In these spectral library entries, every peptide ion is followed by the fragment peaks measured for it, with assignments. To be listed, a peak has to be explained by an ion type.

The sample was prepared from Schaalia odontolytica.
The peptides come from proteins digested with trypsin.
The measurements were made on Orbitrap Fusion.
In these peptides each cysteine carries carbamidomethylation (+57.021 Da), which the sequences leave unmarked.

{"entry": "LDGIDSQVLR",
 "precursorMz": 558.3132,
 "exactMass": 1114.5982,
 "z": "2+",
 "mass_to_charge": [143.118, 171.113, 175.119, 201.123, 229.118, 286.139, 288.202, 387.271, 515.328, 602.362, 699.378, 700.365, 717.388, 830.469, 887.494, 984.503, 1002.520],
 "intensity": [10.8, 3.4, 4.9, 9.7, 11.1, 17.6, 2.9, 3.7, 3.8, 31.6, 3.0, 2.2, 100.0, 15.9, 78.5, 6.8, 61.2],
 "annotation": ["internal GI-CO", "internal GI", "y(1)", "a(2)", "b(2)", "b(3)", "y(2)", "y(3)", "y(4)", "y(5)", "y(6)-H2O", "y(6)-NH3", "y(6)", "y(7)", "y(8)", "y(9)-H2O", "y(9)"]}
Probability: 90%

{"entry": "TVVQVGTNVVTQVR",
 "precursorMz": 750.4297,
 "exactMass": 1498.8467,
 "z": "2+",
 "mass_to_charge": [173.128, 175.119, 201.123, 228.134, 274.187, 282.180, 300.191, 327.201, 402.245, 410.239, 428.249, 503.293, 509.307, 527.318, 602.361, 701.430, 815.472, 916.521, 955.531, 973.541, 1054.594, 1072.609, 1182.653, 1183.640, 1200.668, 1281.734, 1299.734],
 "intensity": [10.4, 2.1, 16.9, 12.7, 1.4, 1.9, 5.3, 3.2, 1.9, 2.6, 8.1, 8.5, 1.7, 3.1, 11.1, 5.3, 11.2, 13.5, 7.5, 100.0, 4.0, 56.6, 16.4, 6.2, 27.8, 2.4, 13.4],
 "annotation": ["a(2)", "y(1)", "b(2)", "internal VQ", "y(2)", "b(3)-H2O", "b(3)", "internal VVQ", "y(3)", "b(4)-H2O", "b(4)", "y(4)", "b(5)-H2O", "b(5)", "y(5)", "y(6)", "y(7)", "y(8)", "y(9)-H2O", "y(9)", "y(10)-H2O", "y(10)", "y(11)-H2O", "y(11)-NH3", "y(11)", "y(12)-H2O", "y(12)"]}
Probability: 99%

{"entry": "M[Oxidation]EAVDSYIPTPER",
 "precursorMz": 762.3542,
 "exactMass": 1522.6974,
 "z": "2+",
 "mass_to_charge": [175.119, 249.090, 259.074, 277.085, 284.124, 330.112, 348.122, 383.194, 384.187, 401.214, 419.194, 447.190, 581.307, 582.289, 599.315, 712.398, 794.307, 812.316, 875.463, 962.493, 1059.508, 1077.520, 1176.588, 1247.622, 1376.659],
 "intensity": [4.7, 6.5, 5.1, 24.9, 7.2, 2.5, 36.5, 2.7, 4.0, 9.1, 5.9, 7.5, 4.4, 5.6, 89.5, 23.9, 3.7, 3.4, 17.6, 47.8, 3.7, 100.0, 55.7, 37.9, 2.9],
 "annotation": ["y(1)", "a(2)", "b(2)-H2O", "b(2)", "b(3)-CH4SO", "b(3)-H2O", "b(3)", "b(4)-CH4SO", "y(3)-NH3", "y(3)", "a(4)", "b(4)", "y(5)-H2O", "y(5)-NH3", "y(5)", "y(6)", "b(7)-H2O", "b(7)", "y(7)", "y(8)", "y(9)-H2O", "y(9)", "y(10)", "y(11)", "y(12)"]}
Probability: 99%